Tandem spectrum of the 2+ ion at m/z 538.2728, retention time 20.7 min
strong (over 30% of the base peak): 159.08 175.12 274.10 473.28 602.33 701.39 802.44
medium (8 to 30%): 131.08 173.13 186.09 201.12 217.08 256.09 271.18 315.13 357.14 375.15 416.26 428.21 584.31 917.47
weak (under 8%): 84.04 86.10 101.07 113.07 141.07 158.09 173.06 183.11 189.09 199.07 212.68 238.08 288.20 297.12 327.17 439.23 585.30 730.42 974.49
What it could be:
- TGDTVEGQIR	near certain
Modifications: none
Chemical formula: C43H74N14O18
Calculated monoisotopic mass: 1074.5306 Da
Fragment annotation: {"immonium E-H2O": 84.04, "immonium L/I": 86.10, "immonium Q": 101.07, "a2": 131.08, "b2-H2O": 141.07, "y1-NH3": 158.09, "b2": 159.08, "int. GD": 173.06, "int. TV-CO": 173.13, "y1": 175.12, "int. TV-H2O": 183.11, "int. GQ": 186.09, "int. DT-CO": 189.09, "int. DT-H2O": 199.07, "int. TV": 201.12, "int. DT": 217.08, "b3-H2O": 256.09, "y2-NH3": 271.18, "b3": 274.10, "y2": 288.20, "int. EGQ-H2O": 297.12, "int. EGQ": 315.13, "b4-H2O": 357.14, "b4": 375.15, "y3": 416.26, "int. EGQI": 428.21, "y4": 473.28, "y5-H2O": 584.31, "y5-NH3": 585.30, "y5": 602.33, "y6": 701.39, "y7": 802.44, "y8": 917.47, "y9": 974.49}

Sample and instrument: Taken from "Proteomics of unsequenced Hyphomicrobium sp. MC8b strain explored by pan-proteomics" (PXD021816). The sample material stems from Hyphomicrobium sp. MC8b. Recorded for this sample: strain: MC8b; material: cells; medium: mineral minimal medium; time: exponential phase; genome: PRJEB40967. The proteins underwent trypsin digestion. Note that the instrument was Q Exactive HF.